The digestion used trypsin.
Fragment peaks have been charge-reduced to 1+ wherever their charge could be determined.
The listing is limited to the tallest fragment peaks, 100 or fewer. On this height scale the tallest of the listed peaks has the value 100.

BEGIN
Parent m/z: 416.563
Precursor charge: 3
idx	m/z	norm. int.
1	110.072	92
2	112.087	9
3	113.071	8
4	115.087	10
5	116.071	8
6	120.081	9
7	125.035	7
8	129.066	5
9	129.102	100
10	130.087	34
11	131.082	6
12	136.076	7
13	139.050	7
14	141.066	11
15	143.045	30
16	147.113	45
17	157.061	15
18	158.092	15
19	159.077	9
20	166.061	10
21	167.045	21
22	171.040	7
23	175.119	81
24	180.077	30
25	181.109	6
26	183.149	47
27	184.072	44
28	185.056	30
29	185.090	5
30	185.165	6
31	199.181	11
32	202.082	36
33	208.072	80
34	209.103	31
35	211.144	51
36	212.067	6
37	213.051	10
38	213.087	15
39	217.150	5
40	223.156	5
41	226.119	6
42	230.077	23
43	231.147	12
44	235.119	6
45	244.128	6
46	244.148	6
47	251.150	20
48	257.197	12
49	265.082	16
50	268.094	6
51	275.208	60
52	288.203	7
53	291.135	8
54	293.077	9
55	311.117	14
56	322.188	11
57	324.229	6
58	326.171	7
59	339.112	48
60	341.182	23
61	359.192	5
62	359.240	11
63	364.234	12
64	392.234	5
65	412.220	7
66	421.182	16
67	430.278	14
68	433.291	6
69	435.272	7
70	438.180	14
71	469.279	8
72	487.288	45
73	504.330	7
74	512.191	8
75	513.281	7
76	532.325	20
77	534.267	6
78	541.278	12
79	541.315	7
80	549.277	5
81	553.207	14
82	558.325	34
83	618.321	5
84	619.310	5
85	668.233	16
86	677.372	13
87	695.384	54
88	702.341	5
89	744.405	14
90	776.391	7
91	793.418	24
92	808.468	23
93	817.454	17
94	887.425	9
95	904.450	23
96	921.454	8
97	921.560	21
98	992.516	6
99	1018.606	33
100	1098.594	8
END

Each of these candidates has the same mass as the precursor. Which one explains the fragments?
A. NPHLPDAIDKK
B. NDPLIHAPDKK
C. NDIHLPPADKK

Option: B; peptide: NDPLIHAPDKK.

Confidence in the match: secure
Peak identities:
| m/z | ion |
|---|---|
| 110.072 | imm H |
| 129.102 | y1-H2O+ |
| 130.087 | y1-NH3+ |
| 147.113 | y1+ |
| 202.082 | a2+ |
| 212.067 | b2-H2O+ |
| 213.051 | b2-NH3+ |
| 230.077 | b2+ |
| 244.148 | y4++ |
| 257.197 | y2-H2O+ |
| 275.208 | y2+ |
| 322.188 | internal IHA |
| 324.229 | internal PLI |
| 326.171 | internal DPL |
| 341.182 | internal PDK |
| 364.234 | internal LIH |
| 412.220 | internal APDK |
| 421.182 | internal HAPD |
| 435.272 | internal LIHA |
| 469.279 | y4-H2O+ |
| 487.288 | y4+ |
| 532.325 | internal PLIHA |
| 558.325 | y5+ |
| 677.372 | y6-H2O+ |
| 695.384 | y6+ |
| 808.468 | y7+ |
| 921.560 | y8+ |
| 1018.606 | y9+ |